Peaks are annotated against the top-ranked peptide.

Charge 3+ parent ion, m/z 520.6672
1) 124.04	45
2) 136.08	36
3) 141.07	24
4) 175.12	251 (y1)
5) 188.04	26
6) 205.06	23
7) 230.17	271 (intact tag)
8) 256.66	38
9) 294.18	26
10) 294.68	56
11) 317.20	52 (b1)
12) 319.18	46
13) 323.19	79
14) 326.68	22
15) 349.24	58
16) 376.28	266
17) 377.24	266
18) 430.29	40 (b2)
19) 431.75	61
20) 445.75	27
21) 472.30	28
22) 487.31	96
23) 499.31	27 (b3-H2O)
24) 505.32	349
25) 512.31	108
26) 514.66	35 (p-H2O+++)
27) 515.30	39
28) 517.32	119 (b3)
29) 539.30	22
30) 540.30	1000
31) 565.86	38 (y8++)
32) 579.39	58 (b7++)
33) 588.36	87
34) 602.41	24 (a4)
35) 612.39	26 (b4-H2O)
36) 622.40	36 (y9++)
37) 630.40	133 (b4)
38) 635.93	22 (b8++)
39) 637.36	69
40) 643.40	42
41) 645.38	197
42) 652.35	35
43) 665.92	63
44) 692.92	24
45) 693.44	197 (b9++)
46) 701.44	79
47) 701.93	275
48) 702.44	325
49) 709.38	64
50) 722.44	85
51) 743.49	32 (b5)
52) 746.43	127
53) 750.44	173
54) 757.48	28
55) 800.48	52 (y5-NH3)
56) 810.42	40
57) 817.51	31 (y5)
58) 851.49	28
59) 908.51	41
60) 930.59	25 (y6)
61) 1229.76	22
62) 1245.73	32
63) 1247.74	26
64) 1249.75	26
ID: [+229.1629]-SISLIGK[+229.1629]LDR, probability 99%
Mods: a TMT 6/10/11-plex tag on the N-terminus and a TMT 6/10/11-plex tag on K7 | Formula: C64[13C]8H128N16[15N]2O19 | Monoisotopic mass: 1558.9812 Da | Backbone bonds with an ion: 8 of 9 | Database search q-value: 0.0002 | Protein's organism: Drosophila melanogaster | Precursor neutral mass: 1558.980 Da | Order taken from the database: G6-K7
Looks chimeric with: [+229.1629]-FYPLTGM[+15.9949]EK[+229.1629], 3+, precursor 520.62. Ions: y1 376.28, y2 505.32, b2 540.30, b3 637.36, y3 652.35, y4 709.38, b4 750.44, y5 810.42, b5 851.49, b6 908.51

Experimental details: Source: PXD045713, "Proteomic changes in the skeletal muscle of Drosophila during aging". Sampled organism(s): Drosophila melanogaster. Cleaved with trypsin. Precursors were fragmented using HCD; instrument: Orbitrap Fusion.